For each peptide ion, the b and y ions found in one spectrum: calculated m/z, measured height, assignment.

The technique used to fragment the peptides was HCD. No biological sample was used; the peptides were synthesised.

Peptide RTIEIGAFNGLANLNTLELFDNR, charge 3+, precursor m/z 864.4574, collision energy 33
175.119: 144 "y1+"
258.156: 20 "b2+"
276.132: 13 "y4++"
289.162: 1000 "y2+"
335.698: 18 "b6++"
371.240: 78 "b3+"
404.189: 326 "y3+"
444.751: 52 "b8++"
500.283: 294 "b4+"
501.772: 34 "b9++"
504.261: 14 "y8++"
530.283: 945 "b10++"
551.257: 493 "y4+"
561.283: 12 "y9++"
586.825: 57 "b11++"
613.367: 319 "b5+"
622.343: 77 "b12++"
664.341: 581 "y5+"
670.388: 185 "b6+"
679.365: 38 "b13++"
735.907: 237 "b14++"
741.425: 666 "b7+"
793.384: 671 "y6+"
843.452: 31 "b16++"
888.494: 382 "b8+"
906.468: 432 "y7+"
1002.537: 144 "b9+"
1007.516: 375 "y8+"
1059.558: 635 "b10+"
1121.559: 711 "y9+"
1172.642: 190 "b11+"
1234.643: 156 "y10+"
1243.679: 147 "b12+"
1348.686: 242 "y11+"
1357.722: 135 "b13+"
1419.723: 191 "y12+"
1470.806: 38 "b14+"
1589.828: 19 "y14+"

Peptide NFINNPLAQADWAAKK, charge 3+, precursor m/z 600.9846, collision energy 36
147.113: 219 "y1+"
262.119: 491 "b2+"
275.208: 192 "y2+"
346.245: 154 "y3+"
375.203: 262 "b3+"
417.282: 254 "y4+"
489.246: 47 "b4+"
494.764: 46 "y9++"
599.833: 556 "y11++"
603.289: 284 "b5+"
603.361: 300 "y5+"
656.854: 47 "y12++"
700.341: 42 "b6+"
713.875: 92 "y13++"
718.388: 245 "y6+"
789.425: 444 "y7+"
917.484: 492 "y8+"
988.521: 1000 "y9+"
1101.605: 194 "y10+"
1198.658: 521 "y11+"

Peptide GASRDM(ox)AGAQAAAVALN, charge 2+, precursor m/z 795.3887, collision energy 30
129.066: 10 "b2+"
133.061: 42 "y1+"
246.145: 59 "y2+"
317.182: 40 "y3+"
372.199: 18 "b4+"
416.250: 15 "y4+"
417.182: 27 "b9++"
481.211: 147 "b10++"
516.730: 668 "b11++"
552.249: 974 "b12++"
587.767: 1000 "b13++"
634.261: 34 "b6+"
637.301: 264 "b14++"
672.820: 88 "b15++"
705.298: 70 "b7+"
762.320: 17 "b8+"
833.357: 93 "b9+"
961.416: 105 "b10+"
1032.453: 87 "b11+"
1103.490: 136 "b12+"
1174.527: 229 "b13+"
1273.595: 112 "b14+"
1344.632: 51 "b15+"

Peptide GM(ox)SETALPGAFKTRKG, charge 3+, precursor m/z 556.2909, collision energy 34
204.134: 14 "y2+"
205.064: 245 "b2+"
292.096: 63 "b3+"
295.193: 15 "y5++"
360.235: 13 "y3+"
368.727: 34 "y6++"
404.245: 39 "y7++"
421.139: 6 "b4+"
432.756: 79 "y8++"
461.283: 91 "y4+"
481.283: 1000 "y9++"
537.825: 174 "y10++"
573.343: 93 "y11++"
589.378: 93 "y5+"
623.867: 149 "y12++"
688.388: 46 "y13++"
706.308: 5 "b7+"
731.904: 157 "y14++"
736.446: 96 "y6+"
807.484: 37 "y7+"
864.505: 116 "y8+"
961.558: 782 "y9+"
1074.642: 52 "y10+"
1145.679: 17 "y11+"
1246.727: 11 "y12+"

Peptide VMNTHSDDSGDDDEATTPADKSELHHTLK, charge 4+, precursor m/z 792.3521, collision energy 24
147.113: 82 "y1+"
450.679: 91 "b8++"
580.220: 173 "b11++"
631.650: 92 "y17+++"
637.733: 192 "b12++"
669.992: 137 "y18+++"
688.370: 703 "y12++"
695.247: 381 "b13++"
708.334: 79 "y19+++"
738.894: 416 "y13++"
756.352: 71 "y21+++"
759.768: 422 "b14++"
789.418: 1000 "y14++"
795.286: 106 "b15++"
824.936: 865 "y15++"
889.458: 425 "y16++"
946.971: 277 "y17++"
979.431: 194 "y27+++"
987.384: 107 "b9+"
1004.485: 183 "y18++"
1023.111: 146 "y28+++"
1159.432: 92 "b11+"
1389.486: 123 "b13+"